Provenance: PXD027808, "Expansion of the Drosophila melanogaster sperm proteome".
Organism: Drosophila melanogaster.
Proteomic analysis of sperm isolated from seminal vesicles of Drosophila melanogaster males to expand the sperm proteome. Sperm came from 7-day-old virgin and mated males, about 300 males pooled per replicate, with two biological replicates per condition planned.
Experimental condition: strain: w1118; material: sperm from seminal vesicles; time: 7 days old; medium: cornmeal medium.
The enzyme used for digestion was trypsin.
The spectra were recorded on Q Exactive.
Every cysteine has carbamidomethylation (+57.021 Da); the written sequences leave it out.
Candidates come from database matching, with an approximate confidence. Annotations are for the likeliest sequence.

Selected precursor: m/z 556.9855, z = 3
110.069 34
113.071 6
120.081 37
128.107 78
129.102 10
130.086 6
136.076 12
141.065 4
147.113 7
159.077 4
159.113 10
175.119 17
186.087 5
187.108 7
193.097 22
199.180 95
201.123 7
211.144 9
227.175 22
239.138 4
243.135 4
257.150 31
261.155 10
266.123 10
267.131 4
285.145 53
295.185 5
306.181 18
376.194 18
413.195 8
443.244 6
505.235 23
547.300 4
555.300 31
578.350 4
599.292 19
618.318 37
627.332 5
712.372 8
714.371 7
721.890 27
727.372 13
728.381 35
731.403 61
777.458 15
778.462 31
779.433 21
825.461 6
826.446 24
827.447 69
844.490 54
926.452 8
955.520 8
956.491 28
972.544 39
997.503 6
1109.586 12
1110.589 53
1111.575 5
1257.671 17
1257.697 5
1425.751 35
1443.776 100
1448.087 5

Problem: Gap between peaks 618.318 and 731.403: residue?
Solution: Difference 113.085, in line with leucine or isoleucine (L/I) (residue mass 113.084).

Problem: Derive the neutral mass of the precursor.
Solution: 1667.935 Da, calculated as (m/z − 1.00728) × 3.

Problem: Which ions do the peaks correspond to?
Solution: y1 +R at 175.119; y3 +SN at 376.194; y4 +E at 505.235; y5 +L at 618.318; y6 +L at 731.403; y7 +I at 844.490; y8 +Q at 972.544; y9++ +H at 555.300; y12++ +SVF at 721.890; b2 +LL at 227.175; b7 at 825.461; y6-NH3 at 714.371; y8-NH3 at 955.520; y12-NH3 at 1425.751; a2 at 199.180; int SV-CO at 159.113; int SV at 187.108; int LS at 201.123; int LE at 243.135; int HQ at 266.123; int FHQ at 413.195; imm. H at 110.069; imm. F at 120.081

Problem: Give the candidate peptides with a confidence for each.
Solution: LLSVFHQILLESNR - very strong

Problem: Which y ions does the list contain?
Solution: y1, y3, y4, y5, y6, y7, y8, y9 and y12.